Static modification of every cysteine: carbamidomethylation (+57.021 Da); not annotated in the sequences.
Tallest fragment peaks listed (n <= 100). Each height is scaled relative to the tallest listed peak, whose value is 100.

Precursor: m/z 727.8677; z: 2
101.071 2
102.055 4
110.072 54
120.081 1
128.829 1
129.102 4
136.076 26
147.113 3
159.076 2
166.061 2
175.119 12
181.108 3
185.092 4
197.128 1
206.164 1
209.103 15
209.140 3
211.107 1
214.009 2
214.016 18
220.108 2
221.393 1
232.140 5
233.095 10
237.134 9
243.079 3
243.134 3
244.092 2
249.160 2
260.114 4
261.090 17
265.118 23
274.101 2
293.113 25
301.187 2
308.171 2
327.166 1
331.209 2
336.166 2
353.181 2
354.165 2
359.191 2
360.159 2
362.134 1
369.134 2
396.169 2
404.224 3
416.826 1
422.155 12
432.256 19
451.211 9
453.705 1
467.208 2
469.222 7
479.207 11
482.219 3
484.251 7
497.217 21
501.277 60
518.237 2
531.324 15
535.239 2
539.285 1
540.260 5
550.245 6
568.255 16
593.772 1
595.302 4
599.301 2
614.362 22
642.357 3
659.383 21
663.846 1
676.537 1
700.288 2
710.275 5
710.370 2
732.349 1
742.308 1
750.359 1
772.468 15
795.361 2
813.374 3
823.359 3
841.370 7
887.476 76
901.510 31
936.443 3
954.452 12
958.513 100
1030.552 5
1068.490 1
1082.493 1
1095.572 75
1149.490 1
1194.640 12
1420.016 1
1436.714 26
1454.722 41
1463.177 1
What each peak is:
a1	102.055
imm(H)	110.072
y1	175.119
int(HA-CO)	181.108
int(HA)	209.103
int(VH-CO)	209.140
a2	233.095
int(VH)	237.134
b2-H2O	243.079
b2	261.090
int(VHA)	308.171
int(PGAT)	327.166
b3	360.159
int(HAC)	369.134
y4	404.224
a4	469.222
b4-H2O	479.207
int(HACL)	482.219
y5-NH3	484.251
b4	497.217
y5	501.277
y10-H2O 2+	539.285
a5	540.260
b5-H2O	550.245
b5	568.255
y6	614.362
b6-H2O	710.275
a7	813.374
b7-H2O	823.359
b7	841.370
y8	887.476
b8-H2O	936.443
b8	954.452
y9	958.513
y10	1095.572
y11	1194.640
precursor	1454.722
Likeliest peptide: EMVHACLLPGATR
Probability: 99%
PTMs: only the fixed ones; Chemical formula: C61H103N19O18S2; Error: +2.6 ppm; Intensity explained: 65%; Residues whose order the peaks leave open: E1-M2, C6-L7, G10-T12

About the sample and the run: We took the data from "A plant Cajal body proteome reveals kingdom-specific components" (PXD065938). Taxon: Nicotiana benthamiana. Sample conditions: material: leaf; extract: streptavidin-enriched biotinylated proteins; treatment: biotin labelling; method: Q Exactive HF, top7; pooled peak list. The peptides come from proteins digested with trypsin. Charge deconvolution was applied to those fragments whose charge was readable.